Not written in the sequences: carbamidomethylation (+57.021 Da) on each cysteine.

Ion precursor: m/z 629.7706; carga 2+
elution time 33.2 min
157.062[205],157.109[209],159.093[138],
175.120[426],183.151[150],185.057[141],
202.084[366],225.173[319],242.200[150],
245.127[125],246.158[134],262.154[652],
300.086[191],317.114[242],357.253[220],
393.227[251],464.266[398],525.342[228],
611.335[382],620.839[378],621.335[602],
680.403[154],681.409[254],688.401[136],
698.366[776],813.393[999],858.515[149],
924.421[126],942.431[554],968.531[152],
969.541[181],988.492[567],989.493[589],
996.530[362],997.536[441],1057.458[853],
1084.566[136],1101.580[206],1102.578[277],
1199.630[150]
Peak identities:
- y(7), 813.393
- y(9), 1057.458
- y(6), 698.366
- y(8), 942.431
- y(1), 175.120
- y(4), 464.266
- y(5), 611.335
- b(2), 202.084
- y(3), 393.227
- b(3), 317.114
- y(1)-H2O, 157.109
- b(3)-NH3, 300.086
- b(2)-NH3, 185.057
- y(2), 246.158
- y(8)-H2O, 924.421
Likeliest peptide: SNDEDSFAFAR
Confidence: 0.99
Molecular formula: C53H75N15O21; Calculated mass: 1257.5262 Da; Precursor error: +0.4 ppm; Cleavages seen: 9 of 10; Order taken from the database: S1-N2

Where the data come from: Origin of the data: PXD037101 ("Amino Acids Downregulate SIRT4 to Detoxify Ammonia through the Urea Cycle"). The sample material stems from Mus musculus. The study asks how amino acids regulate ammonia removal and shows that SIRT4 removes lysine carbamylation from ornithine transcarbamylase (OTC K307) to inactivate it. These two runs are carbamyl-lysine-enriched peptide analyses of mouse liver, used to screen for carbamylated proteins. The sample: material: liver; extract: carbamyl-lysine peptide immunoenrichment. Enzymatic digestion was performed using trypsin. Fragmentation was carried out by HCD, with Orbitrap Fusion Lumos as the instrument.